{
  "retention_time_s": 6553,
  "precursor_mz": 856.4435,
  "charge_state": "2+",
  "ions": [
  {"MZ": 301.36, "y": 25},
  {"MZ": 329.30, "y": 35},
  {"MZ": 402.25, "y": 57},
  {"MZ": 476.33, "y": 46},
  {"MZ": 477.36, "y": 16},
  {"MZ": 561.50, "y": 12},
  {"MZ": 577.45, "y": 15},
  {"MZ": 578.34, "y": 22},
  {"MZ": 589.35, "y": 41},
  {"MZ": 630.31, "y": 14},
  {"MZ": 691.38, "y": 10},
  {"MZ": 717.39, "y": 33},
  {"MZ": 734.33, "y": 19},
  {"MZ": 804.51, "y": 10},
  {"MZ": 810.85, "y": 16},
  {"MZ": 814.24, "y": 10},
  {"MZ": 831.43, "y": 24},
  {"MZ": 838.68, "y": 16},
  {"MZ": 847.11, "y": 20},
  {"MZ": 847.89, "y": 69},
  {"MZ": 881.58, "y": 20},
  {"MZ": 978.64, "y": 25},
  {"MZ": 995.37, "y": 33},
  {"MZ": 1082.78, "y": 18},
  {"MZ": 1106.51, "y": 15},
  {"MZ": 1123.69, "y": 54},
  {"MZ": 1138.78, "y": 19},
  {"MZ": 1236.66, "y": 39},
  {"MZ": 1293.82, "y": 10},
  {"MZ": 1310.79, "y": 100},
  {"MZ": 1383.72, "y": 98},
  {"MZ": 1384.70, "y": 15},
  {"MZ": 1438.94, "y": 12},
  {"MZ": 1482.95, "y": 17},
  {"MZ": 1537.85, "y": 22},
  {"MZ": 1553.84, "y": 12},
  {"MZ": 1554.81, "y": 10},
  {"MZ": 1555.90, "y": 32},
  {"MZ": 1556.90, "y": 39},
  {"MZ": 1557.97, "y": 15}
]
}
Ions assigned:
m/z 402.25: y3
m/z 734.33: y6
m/z 881.58: y7
m/z 995.37: y8
m/z 1123.69: y9
m/z 1236.66: y10
m/z 1383.72: y11
m/z 329.30: b1
m/z 476.33: b2
m/z 589.35: b3
m/z 717.39: b4
m/z 831.43: b5
m/z 978.64: b6
m/z 1138.78: b7
m/z 1310.79: b9
m/z 1438.94: b10
m/z 1537.85: b11
m/z 1106.51: y9-NH3
m/z 1293.82: b9-NH3
m/z 301.36: a1
m/z 561.50: a3
m/z 847.89: parent-H2O(2+)
m/z 477.36: b2 iso1
m/z 1384.70: y11 iso1
Assignment: (+229.16)-VFLQNFC(+57.02)GDQVR (99%)
Modified residues: a TMT 6/10/11-plex tag on the N-terminus and carbamidomethylation on C7
Precursor mass error: +0.6 ppm
Explained intensity: 75%
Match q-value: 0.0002
Taxon: Paratrimastix pyriformis
Observed mass: 1710.872 Da

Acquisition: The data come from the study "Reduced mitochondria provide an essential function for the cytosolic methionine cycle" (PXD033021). The sample is from Paratrimastix pyriformis. Experimental condition: material: cells; tmt channels: differential centrifugation subcellular fractions (LOPIT). Protein cleavage by trypsin. Acquired on Orbitrap Fusion with CID. Fragment masses are of low resolution, good to about 0.5 m/z.